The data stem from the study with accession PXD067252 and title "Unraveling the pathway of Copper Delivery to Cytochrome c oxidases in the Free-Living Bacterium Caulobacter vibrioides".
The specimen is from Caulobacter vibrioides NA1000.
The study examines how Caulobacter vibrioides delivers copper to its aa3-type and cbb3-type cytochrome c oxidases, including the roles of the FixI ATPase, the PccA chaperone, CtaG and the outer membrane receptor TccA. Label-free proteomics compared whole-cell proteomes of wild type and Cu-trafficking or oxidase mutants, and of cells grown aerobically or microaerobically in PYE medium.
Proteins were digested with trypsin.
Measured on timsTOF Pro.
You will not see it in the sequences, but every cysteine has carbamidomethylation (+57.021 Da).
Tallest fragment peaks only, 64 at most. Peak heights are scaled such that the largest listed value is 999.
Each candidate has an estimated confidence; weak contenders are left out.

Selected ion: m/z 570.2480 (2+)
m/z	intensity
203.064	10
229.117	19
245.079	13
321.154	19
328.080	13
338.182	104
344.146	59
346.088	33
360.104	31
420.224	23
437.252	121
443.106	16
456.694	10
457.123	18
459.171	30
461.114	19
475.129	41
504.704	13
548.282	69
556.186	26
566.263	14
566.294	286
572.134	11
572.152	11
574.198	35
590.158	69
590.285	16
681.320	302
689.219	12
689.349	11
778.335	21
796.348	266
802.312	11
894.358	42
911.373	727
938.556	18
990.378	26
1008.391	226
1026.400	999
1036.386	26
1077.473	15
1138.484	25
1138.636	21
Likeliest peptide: IDDDDEVYR
Confidence in the match: 99%
Elemental formula: C47H70N12O21; Matched intensity: 91%; Cleavages seen: 7 of 8; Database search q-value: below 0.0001; Protein's organism: Caulobacter vibrioides
Labelled peaks:
229.117 → b2
245.079 → DE internal
321.154 → y2-NH3
338.182 → y2
344.146 → b3
346.088 → DDD internal
360.104 → DDE internal
420.224 → y3-NH3
437.252 → y3
459.171 → b4
461.114 → DDDD internal
475.129 → DDDE internal
504.704 → y8-H2O²⁺
548.282 → y4-H2O
556.186 → b5-H2O
566.294 → y4
574.198 → b5
681.320 → y5
778.335 → y6-H2O
796.348 → y6
802.312 → b7
894.358 → y7-NH3
911.373 → y7
1008.391 → y8-H2O
1026.400 → y8